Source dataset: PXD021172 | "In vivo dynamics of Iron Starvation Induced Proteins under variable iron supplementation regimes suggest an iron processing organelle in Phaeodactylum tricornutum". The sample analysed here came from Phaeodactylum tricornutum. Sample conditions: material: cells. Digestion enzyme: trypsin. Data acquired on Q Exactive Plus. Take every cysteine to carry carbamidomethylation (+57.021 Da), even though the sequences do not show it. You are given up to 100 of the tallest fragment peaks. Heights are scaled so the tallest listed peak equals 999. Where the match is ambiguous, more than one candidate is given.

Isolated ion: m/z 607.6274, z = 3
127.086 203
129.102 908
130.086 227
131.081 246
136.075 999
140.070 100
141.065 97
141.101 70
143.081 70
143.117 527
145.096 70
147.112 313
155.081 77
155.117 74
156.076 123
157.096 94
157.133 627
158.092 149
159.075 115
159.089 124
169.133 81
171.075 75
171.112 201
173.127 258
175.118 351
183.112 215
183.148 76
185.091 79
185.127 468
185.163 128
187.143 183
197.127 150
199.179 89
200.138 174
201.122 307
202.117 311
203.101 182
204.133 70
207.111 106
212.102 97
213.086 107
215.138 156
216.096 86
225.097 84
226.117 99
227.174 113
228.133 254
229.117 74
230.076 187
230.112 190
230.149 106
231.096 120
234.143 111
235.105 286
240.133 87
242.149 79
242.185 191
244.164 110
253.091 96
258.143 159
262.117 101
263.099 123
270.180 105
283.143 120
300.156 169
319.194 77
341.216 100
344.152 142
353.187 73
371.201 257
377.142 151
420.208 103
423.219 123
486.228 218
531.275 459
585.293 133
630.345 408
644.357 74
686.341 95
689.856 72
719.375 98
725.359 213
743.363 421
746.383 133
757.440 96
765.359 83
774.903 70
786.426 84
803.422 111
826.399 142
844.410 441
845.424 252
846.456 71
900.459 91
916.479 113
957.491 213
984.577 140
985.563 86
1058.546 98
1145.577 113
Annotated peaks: 147.11: y1 +K | 234.14: y2 +S | 371.20: y3 +H | 486.23: y4 +D | 585.29: y5 +V | 686.34: y6 +T | 743.36: y7 +G | 844.41: y8 +T | 957.49: y9 +L | 1058.55: y10 +T | 1145.58: y11 +S | 185.13: b2 +LA | 300.16: b3 +D | 129.10: y1-18 | 130.09: y1-17 | 353.19: y3-18 | 235.11: y4-17^2 | 725.36: y7-18 | 826.40: y8-18 | 157.13: a2 | 240.13: int GTV-18 | 258.14: int GTV | 377.14: int DFN
Sequences that fit:
1. LADFNDSTLTGTVDHSK, probability 99%
Formula: C77H121N21O30; Mass error: +0.8 ppm; Intensity explained: 33%; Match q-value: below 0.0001; Organism: Phaeodactylum tricornutum